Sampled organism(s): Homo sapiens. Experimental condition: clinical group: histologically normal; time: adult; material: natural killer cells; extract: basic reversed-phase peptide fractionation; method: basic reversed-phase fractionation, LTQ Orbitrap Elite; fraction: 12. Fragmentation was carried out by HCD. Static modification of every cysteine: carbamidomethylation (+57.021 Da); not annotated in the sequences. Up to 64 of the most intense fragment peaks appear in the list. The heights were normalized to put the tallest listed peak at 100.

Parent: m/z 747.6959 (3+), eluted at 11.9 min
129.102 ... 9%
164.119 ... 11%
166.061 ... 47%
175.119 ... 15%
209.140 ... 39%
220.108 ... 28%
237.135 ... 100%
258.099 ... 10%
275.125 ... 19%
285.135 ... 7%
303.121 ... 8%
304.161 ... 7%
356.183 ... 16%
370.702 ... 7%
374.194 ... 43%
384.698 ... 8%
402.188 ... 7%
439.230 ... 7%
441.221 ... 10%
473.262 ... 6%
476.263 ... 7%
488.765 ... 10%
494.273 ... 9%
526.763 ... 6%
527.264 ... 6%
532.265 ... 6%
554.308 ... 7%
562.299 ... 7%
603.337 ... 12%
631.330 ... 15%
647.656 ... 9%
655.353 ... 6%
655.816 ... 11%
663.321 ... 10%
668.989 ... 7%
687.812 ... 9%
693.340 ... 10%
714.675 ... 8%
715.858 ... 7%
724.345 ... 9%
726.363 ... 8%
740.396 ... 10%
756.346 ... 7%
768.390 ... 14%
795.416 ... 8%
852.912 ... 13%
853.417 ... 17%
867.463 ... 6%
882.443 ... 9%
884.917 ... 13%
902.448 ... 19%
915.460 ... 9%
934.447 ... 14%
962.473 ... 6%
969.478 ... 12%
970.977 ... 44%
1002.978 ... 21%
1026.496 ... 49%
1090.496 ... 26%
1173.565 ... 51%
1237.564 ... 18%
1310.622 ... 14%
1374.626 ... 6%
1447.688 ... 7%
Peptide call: VHHVKEHHFGSSGM[Oxidation]TLHER
Estimated confidence: confident, 99%
Also possible: -
Precursor error: +0.1 ppm
Share of listed intensity explained: 69%
Bonds covered: 13 of 18
Taxon: Homo sapiens
Peak identities: {"y1": 175.119, "a2": 209.140, "b2": 237.135, "y2": 304.161, "b3-H2O": 356.183, "b3": 374.194, "y3": 441.221, "b4": 473.262, "int. HVKE": 494.273, "int. KEHH": 532.265, "y4": 554.308, "y5": 655.353, "y12-CH4SO^2": 655.816, "y17^3": 668.989, "y12^2": 687.812, "y18^3": 714.675, "y13-CH4SO^2": 724.345, "prec-CH4SO^3": 726.363, "y13^2": 756.346, "y7-CH4SO": 795.416, "y15-CH4SO^2": 852.912, "y15-CH4SO^2 isotope": 853.417, "b7": 867.463, "y8-CH4SO": 882.443, "y15^2": 884.917, "y16-CH4SO^2": 902.448, "y16^2": 934.447, "y9-CH4SO": 969.478, "y17-CH4SO^2": 970.977, "y17^2": 1002.978, "y10-CH4SO": 1026.496, "y10": 1090.496, "y11-CH4SO": 1173.565, "y11": 1237.564, "y12-CH4SO": 1310.622, "y12": 1374.626, "y13-CH4SO": 1447.688}